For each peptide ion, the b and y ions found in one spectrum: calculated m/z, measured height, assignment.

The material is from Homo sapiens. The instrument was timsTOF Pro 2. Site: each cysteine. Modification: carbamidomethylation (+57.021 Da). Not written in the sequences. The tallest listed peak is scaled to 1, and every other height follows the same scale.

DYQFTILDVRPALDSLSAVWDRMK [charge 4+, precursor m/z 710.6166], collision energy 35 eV
368.18 0.69 [y5++]
407.16 0.48 [b3+]
417.72 0.59 [y6++]
434.25 0.22 [y3+]
549.28 0.69 [y4+]
553.29 0.51 [y9++]
554.22 0.38 [b4+]
735.36 1.00 [y5+]
834.43 0.89 [y6+]
881.44 0.12 [b7+]
905.47 0.29 [y7+]
922.50 0.44 [y16++]
980.01 0.57 [y17++]
992.50 0.39 [y8+]
1036.55 0.58 [y18++]
1093.09 0.32 [y19++]
1143.62 0.23 [y20++]
1192.61 0.25 [y10+]

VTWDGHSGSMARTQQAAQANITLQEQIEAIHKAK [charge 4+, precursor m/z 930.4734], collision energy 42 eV
455.28 0.35 [y8++]
483.30 0.63 [y4+]
519.31 0.84 [y9++]
783.34 0.34 [b7+]
796.47 0.16 [y7+]
956.94 1.00 [b18++]
1003.56 0.78 [y18++]
1037.61 0.19 [y9+]
1049.48 0.54 [b20++]
1294.71 0.43 [y11+]

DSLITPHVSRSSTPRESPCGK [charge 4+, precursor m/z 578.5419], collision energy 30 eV
316.15 0.88 [b3+]
364.16 0.53 [y3+]
429.23 0.31 [b4+]
461.22 0.69 [y4+]
559.77 0.80 [y10++]
681.33 0.94 [y12++]
724.85 0.73 [y13++]
764.39 0.63 [b7+]
774.38 1.00 [y14++]
842.91 0.69 [y15++]
891.44 0.91 [y16++]
930.45 0.47 [y8+]
941.96 0.96 [y17++]
1031.49 0.47 [y9+]
1205.56 0.27 [y11+]

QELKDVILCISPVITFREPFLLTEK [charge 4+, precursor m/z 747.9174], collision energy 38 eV
258.11 0.57 [b2+]
377.20 0.43 [y3+]
413.74 0.53 [b7++]
490.29 0.33 [y4+]
499.29 0.58 [b4+]
550.29 1.00 [b9++]
614.31 0.55 [b5+]
640.36 0.66 [y10++]
650.35 0.58 [b11++]
690.88 0.64 [y11++]
713.38 0.51 [b6+]
747.42 0.67 [y12++]
748.41 0.73 [b13++]
796.96 0.52 [y13++]
826.47 0.42 [b7+]
845.48 0.85 [y14++]
847.49 0.47 [y7+]
889.00 0.96 [y15++]
939.55 0.66 [b8+]
945.54 0.80 [y16++]
976.53 0.30 [y8+]
1025.56 0.87 [y17++]
1082.10 0.48 [y18++]
1099.58 0.57 [b9+]
1132.64 0.56 [y9+]
1212.67 0.45 [b10+]
1279.70 0.33 [y10+]
1299.70 0.07 [b11+]
1380.75 0.13 [y11+]
1493.84 0.35 [y12+]
1689.96 0.34 [y14+]

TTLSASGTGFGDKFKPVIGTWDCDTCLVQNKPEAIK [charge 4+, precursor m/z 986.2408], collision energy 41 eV
316.19 0.66 [b3+]
403.22 0.46 [b4+]
570.34 0.33 [y10++]
618.31 0.57 [b7+]
650.36 0.50 [y11++]
700.88 0.71 [y12++]
719.36 0.50 [b8+]
799.47 0.55 [y7+]
847.94 0.52 [b17++]
895.92 0.28 [y15++]
923.45 0.23 [b10+]
927.53 0.57 [y8+]
988.96 0.24 [y16++]
1026.59 0.23 [y9+]
1039.49 1.00 [y17++]
1095.50 0.27 [b12+]
1134.07 0.06 [b22++]
1222.60 0.62 [y21++]
1286.65 0.55 [y22++]
1299.71 0.39 [y11+]
1370.66 0.06 [b14+]
1402.14 0.72 [b26++]
1498.75 0.31 [b15+]

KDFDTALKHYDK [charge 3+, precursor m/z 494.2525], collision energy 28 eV
262.14 0.42 [y2+]
345.68 0.49 [y5++]
391.20 0.83 [b3+]
425.20 0.17 [y3+]
488.27 0.69 [y8++]
506.22 0.34 [b4+]
528.78 0.38 [b9++]
545.78 0.36 [y9++]
562.26 1.00 [y4+]
607.27 0.36 [b5+]
610.31 0.37 [b10++]
619.31 0.60 [y10++]
667.82 0.41 [b11++]
676.83 0.94 [y11++]
678.31 0.38 [b6+]
690.36 0.21 [y5+]
791.39 0.27 [b7+]
803.44 0.28 [y6+]
874.48 0.29 [y7+]
919.49 0.23 [b8+]
975.53 0.40 [y8+]
1090.55 0.21 [y9+]

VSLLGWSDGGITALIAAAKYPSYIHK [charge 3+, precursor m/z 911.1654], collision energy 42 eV
284.17 0.48 [y2+]
300.19 0.72 [b3+]
413.28 0.42 [b4+]
470.30 0.55 [b5+]
553.80 0.49 [y9++]
624.84 0.28 [y11++]
656.38 0.20 [b6+]
681.38 0.16 [y12++]
743.41 0.39 [b7+]
744.40 0.29 [y6+]
823.97 0.80 [y15++]
907.47 0.23 [y7+]
909.02 0.38 [y17++]
913.01 0.65 [b19++]
915.46 0.11 [b9+]
937.53 1.00 [y18++]
972.48 0.08 [b10+]
995.04 0.36 [y19++]
1035.56 0.57 [y8+]
1038.56 0.67 [y20++]
1106.60 0.04 [y9+]
1131.60 0.24 [y21++]
1160.11 0.62 [y22++]
1177.64 0.04 [y10+]
1186.61 0.12 [b12+]
1216.65 0.82 [y23++]
1248.67 0.22 [y11+]
1273.19 0.19 [y24++]
1370.73 0.18 [b14+]
1474.84 0.21 [y13+]
1646.93 0.12 [y15+]

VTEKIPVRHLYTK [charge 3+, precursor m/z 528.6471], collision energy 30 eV
201.12 0.17 [b2+]
248.16 0.14 [y2+]
409.24 0.17 [y6++]
411.22 0.01 [y3+]
458.77 0.24 [y7++]
462.29 0.25 [b8++]
507.30 0.61 [y8++]
524.31 0.16 [y4+]
530.82 0.02 [b9++]
563.84 0.45 [y9++]
571.34 0.21 [b5+]
587.36 0.22 [b10++]
627.89 0.45 [y10++]
661.37 0.13 [y5+]
668.40 0.17 [b6+]
668.89 0.15 [b11++]
692.41 0.39 [y11++]
719.41 0.16 [b12++]
742.93 1.00 [y12++]
767.47 0.11 [b7+]
817.47 0.23 [y6+]
916.54 0.13 [y7+]
1013.59 0.50 [y8+]
1060.63 0.06 [b9+]
1126.67 0.30 [y9+]
1254.77 0.09 [y10+]

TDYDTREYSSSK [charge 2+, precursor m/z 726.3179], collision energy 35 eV
234.14 1.00 [y2+]
495.17 0.29 [b4+]
571.27 0.08 [y5+]
752.32 0.58 [b6+]
881.36 0.42 [b7+]
957.46 0.43 [y8+]
1072.49 0.65 [y9+]
1131.46 0.49 [b9+]
1218.49 0.47 [b10+]
1305.52 0.61 [b11+]

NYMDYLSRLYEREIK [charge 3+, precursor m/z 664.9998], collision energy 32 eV
260.20 0.40 [y2+]
278.11 0.53 [b2+]
409.15 0.21 [b3+]
597.34 0.18 [y9++]
653.88 0.54 [y10++]
735.41 0.48 [y11++]
792.92 1.00 [y12++]
802.88 0.33 [b12++]
837.45 0.42 [y6+]
858.44 0.67 [y13++]
867.40 0.39 [b13++]
887.36 0.33 [b7+]
923.94 0.09 [b14++]
939.97 0.52 [y14++]
950.53 0.44 [y7+]
1448.65 0.20 [b11+]

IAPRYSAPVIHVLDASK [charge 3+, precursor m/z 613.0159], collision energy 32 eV
305.18 0.35 [y3+]
385.21 0.76 [y7++]
428.74 0.88 [b8++]
441.76 0.65 [y8++]
533.29 0.38 [y5+]
539.82 0.55 [y10++]
603.34 0.37 [b11++]
632.36 0.88 [y6+]
652.88 0.65 [b12++]
759.41 0.38 [b7+]
766.93 0.32 [b14++]
769.42 0.43 [y7+]
778.43 0.49 [y14++]
826.96 1.00 [y15++]
845.97 0.48 [b16++]
882.50 0.40 [y8+]
955.54 0.53 [b9+]
981.57 0.12 [y9+]
1068.62 0.45 [b10+]